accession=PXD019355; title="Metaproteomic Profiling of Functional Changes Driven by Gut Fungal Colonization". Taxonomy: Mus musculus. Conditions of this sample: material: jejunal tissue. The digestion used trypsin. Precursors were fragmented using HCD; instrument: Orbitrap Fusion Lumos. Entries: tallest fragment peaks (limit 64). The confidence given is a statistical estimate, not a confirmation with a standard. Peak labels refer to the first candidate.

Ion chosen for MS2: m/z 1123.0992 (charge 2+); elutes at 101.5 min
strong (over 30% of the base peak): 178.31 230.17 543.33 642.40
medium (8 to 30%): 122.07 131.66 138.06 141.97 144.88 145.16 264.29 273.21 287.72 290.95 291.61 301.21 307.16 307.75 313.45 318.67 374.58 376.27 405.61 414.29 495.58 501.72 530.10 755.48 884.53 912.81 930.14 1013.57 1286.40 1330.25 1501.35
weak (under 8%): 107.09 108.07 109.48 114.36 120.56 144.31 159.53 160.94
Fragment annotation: 230.17 = tag ion | 273.21 = a_1 | 301.21 = b_1 | 376.27 = y_1 | 414.29 = b_2 | 543.33 = b_3 | 642.40 = b_4 | 755.48 = b_5 | 884.53 = b_6 | 1013.57 = b_7
Best hit: (tmt)-ALEVLEEENLAENADK(tmt)
Match probability: 0.99
Alternatives: none found
Mods: a TMT 6/10/11-plex tag on the N-terminus and a TMT 6/10/11-plex tag on K16; Elemental formula: C91[13C]8H163N21[15N]2O35; Theoretical neutral mass: 2244.1891 Da; Error: -2.3 ppm; Matched intensity: 45%; Bonds covered: 8 of 15; From protein: Ornithine aminotransferase, mitochondrial (Oat, P29758); Protein positions: 336-351